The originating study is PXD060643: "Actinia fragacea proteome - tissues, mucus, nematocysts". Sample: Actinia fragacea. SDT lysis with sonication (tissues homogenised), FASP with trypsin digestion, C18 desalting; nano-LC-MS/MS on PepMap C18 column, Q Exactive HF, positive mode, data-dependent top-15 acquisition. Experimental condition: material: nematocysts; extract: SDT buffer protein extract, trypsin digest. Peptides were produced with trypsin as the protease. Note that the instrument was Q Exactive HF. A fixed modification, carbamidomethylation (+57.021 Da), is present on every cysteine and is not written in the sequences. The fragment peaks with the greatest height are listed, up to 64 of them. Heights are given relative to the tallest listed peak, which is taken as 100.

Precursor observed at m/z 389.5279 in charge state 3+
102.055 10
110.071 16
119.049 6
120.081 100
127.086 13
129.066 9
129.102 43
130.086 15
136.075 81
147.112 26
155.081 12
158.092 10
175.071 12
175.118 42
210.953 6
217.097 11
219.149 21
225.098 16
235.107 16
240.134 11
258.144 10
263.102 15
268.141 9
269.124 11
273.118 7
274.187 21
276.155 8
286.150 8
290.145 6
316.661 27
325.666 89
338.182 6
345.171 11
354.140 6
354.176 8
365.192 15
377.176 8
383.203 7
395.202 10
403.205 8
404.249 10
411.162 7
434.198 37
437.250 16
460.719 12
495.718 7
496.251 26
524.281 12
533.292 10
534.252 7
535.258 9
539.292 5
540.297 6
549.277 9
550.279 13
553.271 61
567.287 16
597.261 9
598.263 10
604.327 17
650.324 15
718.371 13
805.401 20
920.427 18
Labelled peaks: 120.081: imm(F) | 129.102: y1-H2O | 147.112: y1 | 219.149: a2 | 805.401: y7 | 920.427: y8 | 604.327: y5 | 130.086: y1-NH3 | 718.371: y6 | 460.719: y8++ | 102.055: imm(E) | 533.292: y4 | 404.249: y3 | 258.144: y2-H2O | 403.205: y7++ | 276.155: y2 | 273.118: int SNA | 534.252: y9++
First choice: VFDSNAEKEK [99%]
Modifications: none | Chemical formula: C50H79N13O19 | Calculated monoisotopic mass: 1165.5615 Da | Share of listed intensity explained: 31% | Bond coverage: 9 of 9 | Source protein: peptidylprolyl isomerase (LOC116308236, A0A6P8J4C0) | Observed mass: 1165.562 Da
Probable second peptide in the scan: ERPPSYGSDR [z=3] - 175.118: y1 | 286.150: b2 | 290.145: y2 | 377.176: y3 | 383.203: b3 | 434.198: y4 | 567.287: b5 | 597.261: y5